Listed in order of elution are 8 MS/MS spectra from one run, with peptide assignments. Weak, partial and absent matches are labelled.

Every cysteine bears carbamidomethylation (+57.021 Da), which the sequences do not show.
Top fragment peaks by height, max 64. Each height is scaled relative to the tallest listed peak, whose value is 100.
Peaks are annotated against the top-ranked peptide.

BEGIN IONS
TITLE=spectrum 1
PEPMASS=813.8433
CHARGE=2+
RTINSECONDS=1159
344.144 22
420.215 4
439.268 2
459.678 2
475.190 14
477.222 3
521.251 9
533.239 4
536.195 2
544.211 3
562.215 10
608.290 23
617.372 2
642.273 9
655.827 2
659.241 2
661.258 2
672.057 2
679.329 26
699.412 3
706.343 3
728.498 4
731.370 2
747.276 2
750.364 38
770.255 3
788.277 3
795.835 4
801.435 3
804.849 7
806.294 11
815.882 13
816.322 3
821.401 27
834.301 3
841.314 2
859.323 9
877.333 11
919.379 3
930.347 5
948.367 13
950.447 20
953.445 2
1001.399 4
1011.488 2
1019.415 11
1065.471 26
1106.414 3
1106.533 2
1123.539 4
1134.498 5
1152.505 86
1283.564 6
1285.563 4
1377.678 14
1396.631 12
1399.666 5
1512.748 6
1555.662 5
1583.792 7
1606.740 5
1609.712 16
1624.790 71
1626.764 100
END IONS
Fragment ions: y4 = 420.215; y5 = 521.251; y6 = 608.290; y7 = 679.329; y8 = 750.364; y9 = 821.401; y10 = 950.447; y11 = 1065.471; y11^2 = 533.239; y12 = 1152.505; y13 = 1283.564; y13^2 = 642.273; y14 = 1396.631; b3 = 344.144; b4 = 475.190; b5 = 562.215; b7 = 806.294; b8 = 877.333; b9 = 948.367; b10 = 1019.415; b11 = 1106.414; y12-H2O = 1134.498; b5-H2O = 544.211; b6-H2O = 659.241; b7-H2O = 788.277; b8-H2O = 859.323; b9-H2O = 930.347; b10-H2O = 1001.399; prec-H2O^2 = 804.849
First choice: DDLMSDEAAASTADSK
Confidence: near certain
PTMs: none
Monoisotopic mass: 1625.6727 Da
Bond coverage: 11 of 15
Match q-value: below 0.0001
Neutral mass: 1625.672 Da
Order taken from the database: A13-K16

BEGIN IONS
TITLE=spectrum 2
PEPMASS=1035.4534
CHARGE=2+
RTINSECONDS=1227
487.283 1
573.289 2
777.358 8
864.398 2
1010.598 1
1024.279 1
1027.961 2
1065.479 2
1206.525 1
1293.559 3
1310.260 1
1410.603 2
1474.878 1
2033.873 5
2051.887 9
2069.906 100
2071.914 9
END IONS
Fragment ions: y7 = 777.358; y8 = 864.398; y10 = 1065.479; y13 = 1410.603; b6 = 573.289; b12 = 1206.525; b13 = 1293.559; prec = 2069.906
First choice: GSLDLSSTDENSSPSSEAMR
Confidence: very likely
PTMs: none
Monoisotopic mass: 2068.8855 Da
Bond coverage: 5 of 19
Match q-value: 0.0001
Neutral mass: 2068.892 Da
Order taken from the database: G1-S6, T8-E10, N11-S12, P14-R20

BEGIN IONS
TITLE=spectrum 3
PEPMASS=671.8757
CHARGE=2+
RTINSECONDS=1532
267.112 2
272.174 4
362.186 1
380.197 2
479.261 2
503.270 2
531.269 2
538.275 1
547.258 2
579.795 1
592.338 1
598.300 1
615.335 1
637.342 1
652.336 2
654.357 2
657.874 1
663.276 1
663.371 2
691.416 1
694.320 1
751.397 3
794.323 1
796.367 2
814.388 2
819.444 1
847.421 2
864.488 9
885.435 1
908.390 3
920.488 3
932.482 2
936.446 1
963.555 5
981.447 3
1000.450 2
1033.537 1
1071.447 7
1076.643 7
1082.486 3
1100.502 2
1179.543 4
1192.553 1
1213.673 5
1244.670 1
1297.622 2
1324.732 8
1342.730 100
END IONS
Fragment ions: y5 = 652.336; y6 = 751.397; y7 = 864.488; y8 = 963.555; y9 = 1076.643; y10 = 1213.673; b2 = 267.112; b3 = 380.197; b4 = 479.261; b5 = 592.338; b6 = 691.416; b8 = 920.488; b3-H2O = 362.186; prec-NH3^2 = 663.371
First choice: EHLVLVNDIYK
Confidence: near certain
PTMs: none
Monoisotopic mass: 1341.7293 Da
Bond coverage: 7 of 10
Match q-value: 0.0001
Neutral mass: 1341.737 Da
Order taken from the database: N7-D8, I9-K11

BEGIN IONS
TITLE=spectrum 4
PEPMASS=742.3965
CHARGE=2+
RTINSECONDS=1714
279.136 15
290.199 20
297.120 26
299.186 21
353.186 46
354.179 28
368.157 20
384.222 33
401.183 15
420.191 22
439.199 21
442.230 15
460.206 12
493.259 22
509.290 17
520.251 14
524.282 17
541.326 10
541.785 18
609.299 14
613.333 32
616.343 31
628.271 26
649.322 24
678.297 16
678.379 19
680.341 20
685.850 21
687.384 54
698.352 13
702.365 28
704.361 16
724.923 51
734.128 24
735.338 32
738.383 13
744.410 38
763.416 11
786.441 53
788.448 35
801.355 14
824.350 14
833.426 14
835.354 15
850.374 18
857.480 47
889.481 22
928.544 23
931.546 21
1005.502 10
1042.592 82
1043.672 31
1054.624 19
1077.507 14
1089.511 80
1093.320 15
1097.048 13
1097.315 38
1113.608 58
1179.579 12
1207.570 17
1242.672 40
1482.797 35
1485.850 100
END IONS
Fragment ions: y5 = 616.343; y6 = 687.384; y7 = 786.441; y8 = 857.480; y11 = 1113.608; b4 = 442.230; b7 = 698.352; b3-H2O = 353.186; b6-H2O = 609.299; b7-H2O = 680.341
First choice: EIQANAAVAWSPVK
Confidence: very likely
PTMs: none
Monoisotopic mass: 1482.7831 Da
Bond coverage: 6 of 13
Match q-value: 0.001
Neutral mass: 1482.778 Da
Order taken from the database: E1-Q3, N5-A6, W10-K14

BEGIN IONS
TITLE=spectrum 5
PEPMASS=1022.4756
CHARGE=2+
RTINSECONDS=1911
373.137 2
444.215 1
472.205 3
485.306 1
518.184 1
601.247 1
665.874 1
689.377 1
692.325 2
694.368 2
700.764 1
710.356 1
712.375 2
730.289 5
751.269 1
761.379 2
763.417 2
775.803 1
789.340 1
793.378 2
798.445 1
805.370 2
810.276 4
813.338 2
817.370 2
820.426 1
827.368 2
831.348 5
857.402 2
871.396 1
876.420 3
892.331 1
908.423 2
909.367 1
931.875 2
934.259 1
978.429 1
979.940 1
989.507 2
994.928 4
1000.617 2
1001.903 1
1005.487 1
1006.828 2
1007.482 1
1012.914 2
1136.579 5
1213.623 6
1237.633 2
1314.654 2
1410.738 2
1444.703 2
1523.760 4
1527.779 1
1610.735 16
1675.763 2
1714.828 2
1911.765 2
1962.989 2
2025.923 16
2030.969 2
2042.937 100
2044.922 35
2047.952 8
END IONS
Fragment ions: y11 = 1213.623; y12 = 1314.654; b4 = 373.137; b5 = 472.205; b6 = 601.247; b7 = 730.289; b8 = 831.348; b8-H2O = 813.338
First choice: DGEAVEETPEDLAALEAER
Confidence: very likely
PTMs: none
Monoisotopic mass: 2042.9280 Da
Bond coverage: 5 of 18
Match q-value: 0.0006
Neutral mass: 2042.937 Da
Order taken from the database: D1-A4, P9-R19

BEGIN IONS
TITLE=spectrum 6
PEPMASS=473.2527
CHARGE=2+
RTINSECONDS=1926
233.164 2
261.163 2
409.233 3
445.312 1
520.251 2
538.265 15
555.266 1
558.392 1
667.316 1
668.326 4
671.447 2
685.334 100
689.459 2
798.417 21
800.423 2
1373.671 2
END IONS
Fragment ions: y4 = 538.265; y5 = 685.334; y6 = 798.417; b2 = 261.163; y4-H2O = 520.251; y5-H2O = 667.316; a2 = 233.164
First choice: FLFESFR
Confidence: very likely
PTMs: none
Monoisotopic mass: 944.4756 Da
Bond coverage: 3 of 6
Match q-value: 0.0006
Neutral mass: 944.491 Da
Order taken from the database: E4-R7

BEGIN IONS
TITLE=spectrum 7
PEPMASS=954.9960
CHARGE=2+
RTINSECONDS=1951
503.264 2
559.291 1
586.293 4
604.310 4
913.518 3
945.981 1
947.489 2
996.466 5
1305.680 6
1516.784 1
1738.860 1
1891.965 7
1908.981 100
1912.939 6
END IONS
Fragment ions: y10 = 996.466; y13 = 1305.680; y17 = 1738.860; b5 = 503.264; b6 = 604.310; b9 = 913.518; y15-H2O = 1516.784; b6-H2O = 586.293; prec-H2O^2 = 945.981; prec = 1908.981
First choice: LGGFQTPIVGSASIEMSSK
Confidence: toss-up
Neutral mass: 1907.977 Da

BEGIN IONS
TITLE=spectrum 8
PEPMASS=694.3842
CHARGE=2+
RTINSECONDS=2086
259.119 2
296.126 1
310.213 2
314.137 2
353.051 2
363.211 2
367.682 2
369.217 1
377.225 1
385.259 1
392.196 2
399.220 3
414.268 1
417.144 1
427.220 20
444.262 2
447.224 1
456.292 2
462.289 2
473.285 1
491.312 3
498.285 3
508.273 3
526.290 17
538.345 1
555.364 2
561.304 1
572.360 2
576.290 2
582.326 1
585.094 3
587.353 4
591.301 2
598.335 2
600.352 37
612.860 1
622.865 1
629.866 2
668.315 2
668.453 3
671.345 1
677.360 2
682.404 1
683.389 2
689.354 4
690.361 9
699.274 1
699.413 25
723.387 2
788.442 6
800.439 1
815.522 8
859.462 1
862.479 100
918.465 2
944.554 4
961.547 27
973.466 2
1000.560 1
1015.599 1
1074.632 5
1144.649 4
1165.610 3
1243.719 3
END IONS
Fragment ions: y5 = 600.352; y6 = 699.413; y7 = 862.479; y8 = 961.547; y9 = 1074.632; y11^2 = 629.866; b3 = 314.137; b4 = 427.220; b5 = 526.290; b6 = 689.354; y5-H2O = 582.326; b3-H2O = 296.126; b5-H2O = 508.273; b6-H2O = 671.345; internal-PLV = 310.213
First choice: (ac)-SSPLVYVPTQVR
Confidence: near certain
PTMs: acetylation on the N-terminus
Monoisotopic mass: 1386.7507 Da
Bond coverage: 6 of 11
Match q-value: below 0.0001
Neutral mass: 1386.754 Da
Order taken from the database: S2-P3, P8-R12

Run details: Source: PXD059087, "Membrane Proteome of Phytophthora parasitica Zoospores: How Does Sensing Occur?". Source species: Phytophthora nicotianae. Sample details: material: zoospore flagella membrane fraction; time: zoospore stage; medium: V8 liquid medium, then 2% water agar for 7 days, zoospores released in water; extract: membrane-enriched (Mem-PER), SDS-PAGE gel band in-gel tryptic digest. Digestion was done with trypsin. The mass spectrometer used for acquisition was timsTOF Pro.